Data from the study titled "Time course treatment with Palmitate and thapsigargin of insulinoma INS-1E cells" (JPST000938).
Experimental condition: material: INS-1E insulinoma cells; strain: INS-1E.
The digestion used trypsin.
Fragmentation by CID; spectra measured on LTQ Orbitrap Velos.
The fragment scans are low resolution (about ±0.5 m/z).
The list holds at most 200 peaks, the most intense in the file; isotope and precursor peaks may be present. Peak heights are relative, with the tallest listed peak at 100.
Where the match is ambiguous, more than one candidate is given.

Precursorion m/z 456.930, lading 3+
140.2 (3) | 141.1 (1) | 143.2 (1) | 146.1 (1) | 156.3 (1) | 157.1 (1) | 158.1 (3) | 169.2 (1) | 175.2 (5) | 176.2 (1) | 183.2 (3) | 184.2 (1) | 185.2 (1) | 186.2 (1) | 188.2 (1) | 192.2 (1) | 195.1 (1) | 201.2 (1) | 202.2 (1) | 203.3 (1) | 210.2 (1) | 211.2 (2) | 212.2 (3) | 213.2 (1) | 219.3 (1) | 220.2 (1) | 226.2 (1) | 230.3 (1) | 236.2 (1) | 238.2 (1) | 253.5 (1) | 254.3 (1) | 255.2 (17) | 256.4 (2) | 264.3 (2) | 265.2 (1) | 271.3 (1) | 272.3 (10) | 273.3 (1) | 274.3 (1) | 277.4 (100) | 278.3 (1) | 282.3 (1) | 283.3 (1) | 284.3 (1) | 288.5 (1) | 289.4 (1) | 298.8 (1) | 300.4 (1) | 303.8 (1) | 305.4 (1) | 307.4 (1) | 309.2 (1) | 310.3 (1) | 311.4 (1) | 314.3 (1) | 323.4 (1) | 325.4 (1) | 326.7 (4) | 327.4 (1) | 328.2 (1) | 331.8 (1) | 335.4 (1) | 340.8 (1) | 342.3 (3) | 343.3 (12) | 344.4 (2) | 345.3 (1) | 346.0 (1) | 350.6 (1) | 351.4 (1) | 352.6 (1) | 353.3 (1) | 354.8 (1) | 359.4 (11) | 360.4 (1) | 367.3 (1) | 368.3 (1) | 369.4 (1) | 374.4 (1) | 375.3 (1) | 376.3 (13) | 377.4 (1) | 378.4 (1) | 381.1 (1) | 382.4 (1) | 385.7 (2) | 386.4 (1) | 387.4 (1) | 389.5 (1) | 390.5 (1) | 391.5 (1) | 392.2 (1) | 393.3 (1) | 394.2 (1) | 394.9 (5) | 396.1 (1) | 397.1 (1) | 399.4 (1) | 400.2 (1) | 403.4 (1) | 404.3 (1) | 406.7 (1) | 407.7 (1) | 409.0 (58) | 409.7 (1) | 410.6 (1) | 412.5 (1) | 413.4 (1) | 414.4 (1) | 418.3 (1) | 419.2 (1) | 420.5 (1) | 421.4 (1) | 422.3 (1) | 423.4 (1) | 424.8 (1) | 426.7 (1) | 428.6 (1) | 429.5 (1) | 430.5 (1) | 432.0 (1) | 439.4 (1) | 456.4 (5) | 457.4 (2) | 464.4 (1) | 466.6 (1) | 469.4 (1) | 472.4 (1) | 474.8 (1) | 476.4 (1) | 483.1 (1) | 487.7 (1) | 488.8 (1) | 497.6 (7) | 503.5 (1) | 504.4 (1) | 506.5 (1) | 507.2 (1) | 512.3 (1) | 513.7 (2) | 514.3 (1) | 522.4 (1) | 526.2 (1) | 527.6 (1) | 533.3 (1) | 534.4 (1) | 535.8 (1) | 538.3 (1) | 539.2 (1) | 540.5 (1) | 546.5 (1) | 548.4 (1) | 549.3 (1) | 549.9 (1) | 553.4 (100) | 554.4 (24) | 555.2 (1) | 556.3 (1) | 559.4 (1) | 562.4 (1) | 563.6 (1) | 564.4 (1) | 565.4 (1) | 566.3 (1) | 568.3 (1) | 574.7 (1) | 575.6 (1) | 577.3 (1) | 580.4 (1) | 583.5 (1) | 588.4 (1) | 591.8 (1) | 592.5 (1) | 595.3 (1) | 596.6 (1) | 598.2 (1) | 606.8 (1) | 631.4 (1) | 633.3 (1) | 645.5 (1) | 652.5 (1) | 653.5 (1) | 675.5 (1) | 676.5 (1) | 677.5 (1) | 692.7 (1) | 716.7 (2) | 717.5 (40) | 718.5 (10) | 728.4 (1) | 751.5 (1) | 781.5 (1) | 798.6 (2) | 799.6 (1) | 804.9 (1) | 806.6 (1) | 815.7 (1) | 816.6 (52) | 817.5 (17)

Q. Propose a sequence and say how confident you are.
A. (+304.21)-APDEVPLAPR
Probability: 99%

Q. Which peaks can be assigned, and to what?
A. 175.2 y1; 272.3 y2; 343.3 y3; 553.4 y5; 277.4 y5^2; 326.7 y6^2; 497.6 y9^2; 376.3 b1; 717.5 b4; 359.4 b4^2; 816.6 b5; 409.0 b5^2; 158.1 y1-NH3; 255.2 y2-NH3; 377.4 b1 iso1; 554.4 y5 iso1; 718.5 b4 iso1; 817.5 b5 iso1

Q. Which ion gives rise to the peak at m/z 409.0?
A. m/z 409.0: b5^2, the first 5 residues (APDEV), charge 2+.